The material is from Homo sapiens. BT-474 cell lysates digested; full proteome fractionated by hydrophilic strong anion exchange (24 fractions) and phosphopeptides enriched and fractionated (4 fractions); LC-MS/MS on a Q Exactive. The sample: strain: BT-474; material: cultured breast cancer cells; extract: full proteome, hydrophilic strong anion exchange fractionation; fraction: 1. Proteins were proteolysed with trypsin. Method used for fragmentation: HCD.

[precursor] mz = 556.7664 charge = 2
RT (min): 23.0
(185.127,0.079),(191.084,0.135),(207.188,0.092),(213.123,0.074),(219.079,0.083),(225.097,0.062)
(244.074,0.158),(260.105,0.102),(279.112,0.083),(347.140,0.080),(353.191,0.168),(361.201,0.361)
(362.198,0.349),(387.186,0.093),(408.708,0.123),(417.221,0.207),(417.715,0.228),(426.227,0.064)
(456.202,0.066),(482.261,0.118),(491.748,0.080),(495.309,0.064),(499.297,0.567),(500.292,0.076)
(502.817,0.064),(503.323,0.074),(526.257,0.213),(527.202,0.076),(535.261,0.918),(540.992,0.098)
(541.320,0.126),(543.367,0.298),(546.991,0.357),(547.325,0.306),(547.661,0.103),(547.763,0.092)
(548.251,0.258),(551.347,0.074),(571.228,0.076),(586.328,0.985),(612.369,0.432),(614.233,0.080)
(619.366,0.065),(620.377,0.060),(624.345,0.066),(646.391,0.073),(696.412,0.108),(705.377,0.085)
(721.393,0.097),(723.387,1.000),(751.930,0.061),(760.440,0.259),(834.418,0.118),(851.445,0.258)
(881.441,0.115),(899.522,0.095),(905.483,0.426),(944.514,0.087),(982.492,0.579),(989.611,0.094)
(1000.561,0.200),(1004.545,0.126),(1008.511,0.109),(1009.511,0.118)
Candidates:
- [Carbamyl]-SMQHSPNLR: secure
Elemental formula: C44H73N17O15S; Monoisotopic mass: 1111.5193 Da; Error: -0.9 ppm; Explained intensity: 45%; Protein: Nebulette (NEBL, O76041); Measured neutral mass: 1111.518 Da
Peak assignments: 225.097 (int HS), 244.074 (b2-H2O+), 260.105 (int MQ), 347.140 (b6-H2O++), 353.191 (y6-H2O++), 362.198 (y6++), 417.221 (y7-H2O++), 417.715 (y7-NH3++), 426.227 (y7++), 491.748 (y8++), 499.297 (y4+), 527.202 (b4+), 547.763 (prec-H2O++), 548.251 (prec-NH3++), 586.328 (y5+), 614.233 (b5+), 705.377 (y6-H2O+), 723.387 (y6+), 834.418 (y7-NH3+), 851.445 (y7+), 982.492 (y8+)